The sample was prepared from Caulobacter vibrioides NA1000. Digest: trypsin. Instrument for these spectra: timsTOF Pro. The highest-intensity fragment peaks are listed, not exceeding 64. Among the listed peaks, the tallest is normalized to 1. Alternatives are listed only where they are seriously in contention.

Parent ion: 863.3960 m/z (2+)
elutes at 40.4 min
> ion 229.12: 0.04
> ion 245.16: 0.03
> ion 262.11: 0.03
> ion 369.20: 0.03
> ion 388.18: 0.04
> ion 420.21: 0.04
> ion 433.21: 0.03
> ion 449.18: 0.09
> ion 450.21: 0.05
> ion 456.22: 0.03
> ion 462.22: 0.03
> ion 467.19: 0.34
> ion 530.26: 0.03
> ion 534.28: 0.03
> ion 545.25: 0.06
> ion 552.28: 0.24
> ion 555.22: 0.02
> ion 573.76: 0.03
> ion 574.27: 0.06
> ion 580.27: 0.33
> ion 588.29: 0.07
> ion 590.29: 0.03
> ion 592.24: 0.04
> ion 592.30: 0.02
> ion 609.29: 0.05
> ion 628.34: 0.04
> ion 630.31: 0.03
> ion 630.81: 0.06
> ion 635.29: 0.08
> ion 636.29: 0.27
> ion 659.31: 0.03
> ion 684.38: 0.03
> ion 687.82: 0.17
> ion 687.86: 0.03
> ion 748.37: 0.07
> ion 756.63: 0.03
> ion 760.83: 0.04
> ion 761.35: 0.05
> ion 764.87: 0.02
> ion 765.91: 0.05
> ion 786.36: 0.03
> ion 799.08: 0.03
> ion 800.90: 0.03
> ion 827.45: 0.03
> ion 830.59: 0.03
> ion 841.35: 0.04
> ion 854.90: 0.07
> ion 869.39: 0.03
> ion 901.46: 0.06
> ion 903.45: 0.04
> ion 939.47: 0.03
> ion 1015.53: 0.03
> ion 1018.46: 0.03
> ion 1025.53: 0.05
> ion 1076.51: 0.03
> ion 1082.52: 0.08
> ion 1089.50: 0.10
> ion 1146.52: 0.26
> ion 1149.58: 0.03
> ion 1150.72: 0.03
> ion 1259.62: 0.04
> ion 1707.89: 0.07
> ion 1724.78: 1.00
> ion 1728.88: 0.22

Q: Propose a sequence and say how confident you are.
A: FGFDIGPEDLGQGM(+15.99)AR
Estimated confidence: almost certain, 99%
Could also be: -

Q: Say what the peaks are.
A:
450.21: y4
635.29: y6
748.37: y7
1089.50: y10
545.25: y10++
1146.52: y11
573.76: y11++
630.31: y12++
687.82: y13++
761.35: y14++
467.19: b4
580.27: b5
684.38: y7-CH4SO
1082.52: y11-CH4SO
449.18: b4-H2O
552.28: a5
433.21: internal GFDI

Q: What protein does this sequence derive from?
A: Aldo/keto reductase family protein (CCNA_03097, A0A0H3CCD3), residues 82 to 97.

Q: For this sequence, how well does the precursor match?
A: Since the calculated m/z is 863.3987, the error works out to -3.1 ppm.